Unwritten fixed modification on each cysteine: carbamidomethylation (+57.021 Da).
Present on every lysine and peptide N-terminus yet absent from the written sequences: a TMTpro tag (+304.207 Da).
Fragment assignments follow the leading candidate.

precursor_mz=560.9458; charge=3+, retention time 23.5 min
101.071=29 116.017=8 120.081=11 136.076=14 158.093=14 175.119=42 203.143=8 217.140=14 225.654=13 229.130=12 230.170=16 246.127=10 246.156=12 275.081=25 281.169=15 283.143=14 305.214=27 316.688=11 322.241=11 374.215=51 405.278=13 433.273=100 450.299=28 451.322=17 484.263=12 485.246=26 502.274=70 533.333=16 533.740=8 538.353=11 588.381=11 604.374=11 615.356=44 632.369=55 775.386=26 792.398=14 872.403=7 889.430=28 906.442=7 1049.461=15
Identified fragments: 175.119 y1+ +R | 246.156 y2+ +A | 374.215 y4+ +GA | 502.274 y5+ +Q | 615.356 y6+ +I | 775.386 y7+ +C | 889.430 y8+ +N | 1049.461 y9+ +C | 433.273 b1+ +Q | 632.369 b3+ +QA | 792.398 b4+ +C | 906.442 b5+ +N | 158.093 y1-NH3+ | 229.130 y2-NH3+ | 485.246 y5-NH3+ | 872.403 y8-NH3+ | 405.278 a1+ | 533.333 a2+ | 604.374 a3+ | 275.081 int(CN) | 101.071 immonium Q | 305.214 whole tag
Proposed sequence: QQACNCIQGAAR
Probability: 0.99
Calculated monoisotopic mass: 1679.8156 Da
Precursor mass error: -0.0 ppm
Backbone bonds with an ion: 9 of 11
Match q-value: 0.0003
Neutral mass: 1679.816 Da

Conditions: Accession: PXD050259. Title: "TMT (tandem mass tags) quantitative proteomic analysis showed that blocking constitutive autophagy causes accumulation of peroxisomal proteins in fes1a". Sample origin: Arabidopsis thaliana. Digestion protease: trypsin. Fragmentation: HCD; instrument: Q Exactive HF.